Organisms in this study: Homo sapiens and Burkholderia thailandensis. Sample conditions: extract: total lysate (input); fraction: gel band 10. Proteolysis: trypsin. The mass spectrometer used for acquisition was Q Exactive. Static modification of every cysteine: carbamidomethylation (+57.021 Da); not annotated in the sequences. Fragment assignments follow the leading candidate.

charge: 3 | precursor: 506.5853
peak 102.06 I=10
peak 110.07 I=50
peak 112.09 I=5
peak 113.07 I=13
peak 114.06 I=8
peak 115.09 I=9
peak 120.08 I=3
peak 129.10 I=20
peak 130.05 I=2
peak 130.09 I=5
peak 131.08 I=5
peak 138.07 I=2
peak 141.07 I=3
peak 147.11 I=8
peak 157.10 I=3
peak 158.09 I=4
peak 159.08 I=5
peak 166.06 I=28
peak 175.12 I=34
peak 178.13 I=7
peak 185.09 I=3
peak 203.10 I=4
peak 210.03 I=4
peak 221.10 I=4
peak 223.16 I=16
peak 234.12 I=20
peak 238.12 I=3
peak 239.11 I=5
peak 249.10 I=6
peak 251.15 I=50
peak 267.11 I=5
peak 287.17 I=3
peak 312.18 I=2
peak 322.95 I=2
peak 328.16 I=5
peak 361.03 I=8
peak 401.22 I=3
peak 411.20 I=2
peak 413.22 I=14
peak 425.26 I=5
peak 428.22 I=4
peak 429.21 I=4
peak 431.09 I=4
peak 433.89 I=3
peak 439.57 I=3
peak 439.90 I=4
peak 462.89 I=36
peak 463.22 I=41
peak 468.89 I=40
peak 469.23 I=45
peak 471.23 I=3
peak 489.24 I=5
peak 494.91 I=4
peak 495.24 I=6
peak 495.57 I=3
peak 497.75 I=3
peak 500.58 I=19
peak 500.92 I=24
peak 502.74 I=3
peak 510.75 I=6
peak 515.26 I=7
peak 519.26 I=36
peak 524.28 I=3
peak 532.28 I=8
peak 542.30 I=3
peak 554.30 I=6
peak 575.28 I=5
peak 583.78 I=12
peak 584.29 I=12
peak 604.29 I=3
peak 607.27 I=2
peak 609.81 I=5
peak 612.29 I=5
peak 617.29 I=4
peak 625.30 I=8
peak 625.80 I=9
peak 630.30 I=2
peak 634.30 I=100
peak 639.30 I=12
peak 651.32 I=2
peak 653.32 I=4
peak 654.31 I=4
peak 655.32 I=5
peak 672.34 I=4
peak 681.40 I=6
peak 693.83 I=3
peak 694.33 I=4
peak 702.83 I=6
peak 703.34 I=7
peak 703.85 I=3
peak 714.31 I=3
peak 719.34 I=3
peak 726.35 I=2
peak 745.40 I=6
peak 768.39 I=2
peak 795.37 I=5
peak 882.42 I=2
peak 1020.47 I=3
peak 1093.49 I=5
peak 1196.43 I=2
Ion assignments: 102.06 = E immonium; 110.07 = H immonium; 112.09 = R-NH3 immonium; 158.09 = y1-NH3; 175.12 = y1; 221.10 = HT-H2O internal; 223.16 = a2; 239.11 = HT internal; 251.15 = b2; 312.18 = y2; 413.22 = y6++; 425.26 = y3; 468.89 = y11+++; 469.23 = y11+++ iso1; 500.58 = prec-H2O+++; 500.92 = prec-H2O+++ iso1; 510.75 = y8-NH3++; 519.26 = y8++; 554.30 = y4; 583.78 = y9++; 584.29 = y9++ iso1; 625.30 = y10-H2O++; 625.80 = y10-H2O++ iso1; 634.30 = y10++; 651.32 = y5-H2O; 693.83 = y11-H2O++; 694.33 = y11-H2O++ iso1; 702.83 = y11++; 703.34 = y11++ iso1; 1093.49 = b9
Peptide call: LHTEPDRDELHR - very strong, 99%
Mods: none; Calculated monoisotopic mass: 1516.7383 Da; Error: -2.8 ppm; Bond coverage: 9 of 11; Protein: PTS IIA-like nitrogen-regulatory protein PtsN (ptsN, A0AAW9D1Y1); Protein positions: 124-135; Observed mass: 1516.734 Da; Residues the ladder does not order: P5-D6, R7-D8